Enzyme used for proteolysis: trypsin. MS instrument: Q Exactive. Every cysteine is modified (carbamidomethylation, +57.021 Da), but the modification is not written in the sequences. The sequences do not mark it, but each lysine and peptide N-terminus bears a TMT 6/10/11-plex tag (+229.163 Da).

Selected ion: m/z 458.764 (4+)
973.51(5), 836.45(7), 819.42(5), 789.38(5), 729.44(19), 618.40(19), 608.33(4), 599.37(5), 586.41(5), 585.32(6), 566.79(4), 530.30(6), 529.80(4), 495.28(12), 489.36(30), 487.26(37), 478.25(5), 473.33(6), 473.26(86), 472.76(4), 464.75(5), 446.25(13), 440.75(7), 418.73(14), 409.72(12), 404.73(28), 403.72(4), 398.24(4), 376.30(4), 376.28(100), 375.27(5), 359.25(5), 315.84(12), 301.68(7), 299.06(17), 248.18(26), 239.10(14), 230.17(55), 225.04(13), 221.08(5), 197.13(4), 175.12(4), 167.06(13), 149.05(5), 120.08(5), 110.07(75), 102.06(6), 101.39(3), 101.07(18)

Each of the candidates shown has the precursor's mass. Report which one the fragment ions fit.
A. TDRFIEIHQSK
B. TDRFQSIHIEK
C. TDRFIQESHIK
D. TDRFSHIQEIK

Selected: D, TDRFSHIQEIK. Looking at matched b and y ions, we get 3 for A, 4 for B, 4 for C and 9 for D.

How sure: 99%
Fragment assignments:
Imm-Q 101.07
Imm-E 102.06
Imm-H 110.07
Imm-F 120.08
cleaved tag 230.17
b(3)^2 301.68
y(1)-NH3 359.25
y(1) 376.28
b(5)-H2O^2 409.72
b(5)^2 418.73
b(2) 446.25
b(6)-H2O^2 478.25
b(6)^2 487.26
y(2) 489.36
b(3)-NH3 585.32
y(3) 618.40
y(4)-NH3 729.44
b(5)-NH3 819.42
b(5) 836.45
b(6) 973.51